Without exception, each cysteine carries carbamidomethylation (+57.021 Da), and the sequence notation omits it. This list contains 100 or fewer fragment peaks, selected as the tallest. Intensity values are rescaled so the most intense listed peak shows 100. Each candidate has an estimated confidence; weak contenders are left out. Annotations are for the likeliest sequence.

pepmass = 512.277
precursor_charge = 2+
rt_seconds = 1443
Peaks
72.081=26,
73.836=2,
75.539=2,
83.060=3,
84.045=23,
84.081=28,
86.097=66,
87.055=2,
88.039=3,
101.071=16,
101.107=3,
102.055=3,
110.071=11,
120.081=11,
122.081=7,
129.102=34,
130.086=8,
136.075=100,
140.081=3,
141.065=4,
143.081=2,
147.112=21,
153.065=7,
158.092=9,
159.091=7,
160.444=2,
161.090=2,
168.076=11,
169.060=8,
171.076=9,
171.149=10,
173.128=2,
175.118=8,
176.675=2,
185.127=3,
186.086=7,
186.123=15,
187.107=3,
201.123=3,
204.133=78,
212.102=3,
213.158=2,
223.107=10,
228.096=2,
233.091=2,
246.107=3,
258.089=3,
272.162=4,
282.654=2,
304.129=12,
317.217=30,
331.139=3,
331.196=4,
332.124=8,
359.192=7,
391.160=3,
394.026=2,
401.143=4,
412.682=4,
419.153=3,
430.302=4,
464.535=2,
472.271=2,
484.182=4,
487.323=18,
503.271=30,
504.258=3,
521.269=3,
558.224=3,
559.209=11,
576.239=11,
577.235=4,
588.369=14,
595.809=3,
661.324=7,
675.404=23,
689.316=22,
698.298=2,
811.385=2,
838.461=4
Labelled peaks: 84.05: Q-NH3 immonium, 84.08: K-NH3 immonium, 86.10: L/I immonium, 101.07: a1, 101.11: K immonium, 129.10: y1-H2O, 130.09: y1-NH3, 136.08: Y immonium, 147.11: y1, 158.09: a2, 168.08: b2-H2O, 169.06: b2-NH3, 186.09: b2, 186.12: y2-H2O, 187.11: y2-NH3, 204.13: y2, 228.10: internal STG-H2O, 246.11: internal STG, 272.16: internal TGL, 317.22: y3, 331.14: b3-H2O, 332.12: b3-NH3, 359.19: internal STGL, 419.15: b4-NH3, 430.30: y4, 487.32: y5, 503.27: parent-H2O++, 576.24: b6-H2O, 588.37: y6, 675.40: y7, 689.32: b7-H2O, 838.46: y8
Peptide call: QGYSTGLIGK
Match probability: 0.99
Formula: C45H74N12O15; Calculated monoisotopic mass: 1022.5397 Da; Explained intensity: 73%

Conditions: This one is from Homo sapiens. Sample conditions: material: urine; method: MStern blot, Q Exactive, 75 min gradient, DDA. Peptides were produced with trypsin as the protease. Fragmentation: HCD.